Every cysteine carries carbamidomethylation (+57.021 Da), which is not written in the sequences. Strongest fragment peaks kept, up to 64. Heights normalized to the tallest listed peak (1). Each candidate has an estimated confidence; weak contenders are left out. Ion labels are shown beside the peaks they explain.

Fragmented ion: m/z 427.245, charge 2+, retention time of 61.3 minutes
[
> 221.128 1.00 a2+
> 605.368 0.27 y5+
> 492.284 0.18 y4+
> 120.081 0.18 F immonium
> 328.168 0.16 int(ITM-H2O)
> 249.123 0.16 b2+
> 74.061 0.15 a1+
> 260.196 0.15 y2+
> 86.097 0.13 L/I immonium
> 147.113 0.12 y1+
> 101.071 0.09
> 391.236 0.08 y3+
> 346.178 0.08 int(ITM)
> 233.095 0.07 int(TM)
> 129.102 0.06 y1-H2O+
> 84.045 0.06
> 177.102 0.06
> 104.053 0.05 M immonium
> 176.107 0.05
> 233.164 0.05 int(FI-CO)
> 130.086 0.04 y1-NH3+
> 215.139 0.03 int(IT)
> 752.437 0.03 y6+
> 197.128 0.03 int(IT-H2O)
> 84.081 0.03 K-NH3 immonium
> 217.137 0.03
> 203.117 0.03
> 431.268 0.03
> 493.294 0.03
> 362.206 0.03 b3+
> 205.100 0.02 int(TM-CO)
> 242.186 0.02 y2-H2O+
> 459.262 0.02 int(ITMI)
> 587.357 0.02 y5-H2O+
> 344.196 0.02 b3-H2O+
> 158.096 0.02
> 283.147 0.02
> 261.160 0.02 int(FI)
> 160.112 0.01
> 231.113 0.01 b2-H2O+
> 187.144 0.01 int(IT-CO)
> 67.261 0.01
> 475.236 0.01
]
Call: TFITMIK, near certain
Molecular formula: C40H68N8O10S | Explained intensity: 88% | Backbone bonds with an ion: 6 of 6 | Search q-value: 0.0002 | Source protein: Formate acetyltransferase (pflB, D8E078) | Location: 577-583 | Protein's organism: Segatella baroniae | Measured neutral mass: 852.475 Da

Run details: Sample species: Segatella baroniae B14. Sample conditions: strain: B14; material: cells; medium: M2-B. Enzyme: trypsin. The peptide ions were fragmented by HCD; the mass spectrometer was Q Exactive HF.